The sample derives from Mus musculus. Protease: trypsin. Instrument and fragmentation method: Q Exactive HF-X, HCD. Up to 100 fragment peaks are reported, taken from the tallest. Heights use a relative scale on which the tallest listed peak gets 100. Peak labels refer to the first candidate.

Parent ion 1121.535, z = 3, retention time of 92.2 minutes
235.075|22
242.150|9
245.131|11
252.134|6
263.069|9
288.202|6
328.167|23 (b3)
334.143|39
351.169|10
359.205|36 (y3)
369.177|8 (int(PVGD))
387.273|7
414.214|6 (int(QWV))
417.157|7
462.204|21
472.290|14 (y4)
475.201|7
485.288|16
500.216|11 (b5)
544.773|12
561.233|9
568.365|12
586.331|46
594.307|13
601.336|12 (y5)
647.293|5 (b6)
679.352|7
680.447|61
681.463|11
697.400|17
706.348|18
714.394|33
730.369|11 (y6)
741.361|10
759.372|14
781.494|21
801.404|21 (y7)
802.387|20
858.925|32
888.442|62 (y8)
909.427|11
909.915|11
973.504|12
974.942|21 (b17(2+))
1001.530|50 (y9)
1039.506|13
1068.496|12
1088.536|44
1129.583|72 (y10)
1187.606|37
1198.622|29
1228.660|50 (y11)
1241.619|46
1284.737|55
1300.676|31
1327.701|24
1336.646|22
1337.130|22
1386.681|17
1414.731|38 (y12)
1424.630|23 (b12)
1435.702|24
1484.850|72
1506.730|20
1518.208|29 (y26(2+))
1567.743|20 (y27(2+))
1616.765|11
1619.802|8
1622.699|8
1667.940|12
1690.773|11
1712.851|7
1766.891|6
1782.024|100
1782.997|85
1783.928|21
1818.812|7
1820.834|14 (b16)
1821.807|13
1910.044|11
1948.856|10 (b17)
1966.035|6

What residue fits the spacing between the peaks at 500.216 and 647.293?
The observed gap, 147.077, agrees with the residue mass of phenylalanine (F), 147.068.

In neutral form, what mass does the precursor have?
A neutral mass of 3361.583 Da follows from (m/z − 1.00728) × 3.

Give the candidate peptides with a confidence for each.
* MPVGDFFEERDTPEGLQWVQLSAEEIPSR	99%
Probably co-isolated: M[+15.9949]SVQPTVSLGGFEITPPVVLR (2+), giving b2 235.075, y2 288.202, b3 334.143, y3 387.273, b4 462.204, y6 680.447, b7 759.372, y7 781.494, y12 1284.737, y14 1484.850, y17 1782.024